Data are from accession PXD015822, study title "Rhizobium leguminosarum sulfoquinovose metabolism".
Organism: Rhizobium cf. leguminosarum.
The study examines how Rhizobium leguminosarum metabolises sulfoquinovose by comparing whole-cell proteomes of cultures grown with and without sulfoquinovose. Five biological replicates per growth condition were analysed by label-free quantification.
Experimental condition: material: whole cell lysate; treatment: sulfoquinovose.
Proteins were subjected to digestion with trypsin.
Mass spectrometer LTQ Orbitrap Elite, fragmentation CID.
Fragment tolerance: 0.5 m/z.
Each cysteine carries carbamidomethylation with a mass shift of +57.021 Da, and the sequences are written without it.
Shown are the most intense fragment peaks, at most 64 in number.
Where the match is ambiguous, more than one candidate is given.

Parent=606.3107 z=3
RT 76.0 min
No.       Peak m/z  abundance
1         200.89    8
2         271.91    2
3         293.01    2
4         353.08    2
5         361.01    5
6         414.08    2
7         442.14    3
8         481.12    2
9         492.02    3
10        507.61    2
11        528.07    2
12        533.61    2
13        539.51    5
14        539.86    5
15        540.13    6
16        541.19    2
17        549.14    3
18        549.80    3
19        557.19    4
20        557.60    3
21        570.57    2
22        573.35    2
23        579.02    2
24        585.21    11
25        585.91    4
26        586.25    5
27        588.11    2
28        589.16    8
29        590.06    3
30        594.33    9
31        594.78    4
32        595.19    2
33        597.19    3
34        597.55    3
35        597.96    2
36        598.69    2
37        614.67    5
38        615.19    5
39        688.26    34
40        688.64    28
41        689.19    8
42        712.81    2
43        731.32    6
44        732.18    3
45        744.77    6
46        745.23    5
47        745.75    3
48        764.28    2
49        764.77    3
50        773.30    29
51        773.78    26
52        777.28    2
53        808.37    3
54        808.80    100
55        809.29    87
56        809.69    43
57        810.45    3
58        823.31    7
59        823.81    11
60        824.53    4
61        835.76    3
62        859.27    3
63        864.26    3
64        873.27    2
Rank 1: AEAGLFDVSHM[+15.9949]GQVIVK
Confidence: confident
Modified residues: oxidation on M11; Calculated monoisotopic mass: 1815.9189 Da; Error: -4.8 ppm; Intensity explained: 32%; Backbone bonds with an ion: 4 of 16; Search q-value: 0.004; Residues the ladder does not order: A1-E2, G4-L5, D7-K17
Peak assignments: 808.80 y15++; 688.26 y12++; 773.78 y14++; 200.89 b2; 589.16 b6; 442.14 b5; 590.06 b6 M+1; 271.91 b3